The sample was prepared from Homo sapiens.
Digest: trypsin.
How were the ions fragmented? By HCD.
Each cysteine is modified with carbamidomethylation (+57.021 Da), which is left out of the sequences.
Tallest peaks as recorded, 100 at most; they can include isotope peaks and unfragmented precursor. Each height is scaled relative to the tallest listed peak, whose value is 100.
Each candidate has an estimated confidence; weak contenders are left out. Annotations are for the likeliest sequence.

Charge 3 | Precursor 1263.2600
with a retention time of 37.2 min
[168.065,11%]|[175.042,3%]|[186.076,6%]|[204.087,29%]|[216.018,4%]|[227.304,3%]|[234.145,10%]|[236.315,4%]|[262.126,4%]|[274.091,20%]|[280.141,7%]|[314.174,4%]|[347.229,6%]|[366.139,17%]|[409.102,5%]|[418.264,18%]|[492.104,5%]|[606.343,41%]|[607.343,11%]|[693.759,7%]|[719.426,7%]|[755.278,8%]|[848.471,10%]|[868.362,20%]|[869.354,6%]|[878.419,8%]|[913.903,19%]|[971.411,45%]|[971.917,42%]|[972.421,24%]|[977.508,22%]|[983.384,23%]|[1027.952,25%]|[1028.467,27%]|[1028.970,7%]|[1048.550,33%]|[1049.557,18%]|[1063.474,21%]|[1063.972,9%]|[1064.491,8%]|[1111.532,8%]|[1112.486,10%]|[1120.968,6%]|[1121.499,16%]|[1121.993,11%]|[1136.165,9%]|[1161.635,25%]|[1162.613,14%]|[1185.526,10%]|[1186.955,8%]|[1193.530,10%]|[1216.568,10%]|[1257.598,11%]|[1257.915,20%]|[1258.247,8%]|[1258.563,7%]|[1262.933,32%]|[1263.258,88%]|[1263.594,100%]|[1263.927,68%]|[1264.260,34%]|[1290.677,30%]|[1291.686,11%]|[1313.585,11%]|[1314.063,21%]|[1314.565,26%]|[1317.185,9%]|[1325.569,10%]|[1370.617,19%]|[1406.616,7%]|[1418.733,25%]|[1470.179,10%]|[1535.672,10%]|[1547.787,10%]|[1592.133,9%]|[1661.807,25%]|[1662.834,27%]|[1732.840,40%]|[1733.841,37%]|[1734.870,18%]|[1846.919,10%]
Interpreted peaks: y2 234.15; b3-H2O 262.13; b3 280.14; y3 347.23; y4 418.26; y6 606.34; y6 M+1 607.34; y7 719.43; b7 755.28; y8 848.47; b8 868.36; b16(2+) 913.90; b17(2+) 971.41; b17(2+) M+1 971.92; b17(2+) M+2 972.42; y9 977.51; b9 983.38; b18(2+) 1027.95; y10 1048.55; y10 M+1 1049.56; b19(2+) 1063.47; b19(2+) M+1 1063.97; b20-NH3(2+) 1112.49; y11 1161.64; b11-NH3 1193.53; y12 1290.68; y12 M+1 1291.69; b23(2+) 1313.59; b12 1325.57; y13 1418.73; y15 1661.81; y16 1732.84; y16 M+1 1733.84
Candidate: AAHDNMDIDKVDELMQDIADQQELAEEISTAISK as its M+1 isotope
Match probability: 0.85
Also possible: AAHDNMDIDKVDELMQDIADQ(deam)QELAEEISTAISK 0.05
The 1 Da shift has two readings: isotope or deamidation.
Modifications: none; Matched intensity: 45%; Backbone bonds with an ion: 20 of 33; Source protein: Charged multivesicular body protein 4b (CHMP4B, Q9H444); Organism: Homo sapiens; Precursor neutral mass: 3786.758 Da (M+1 peak)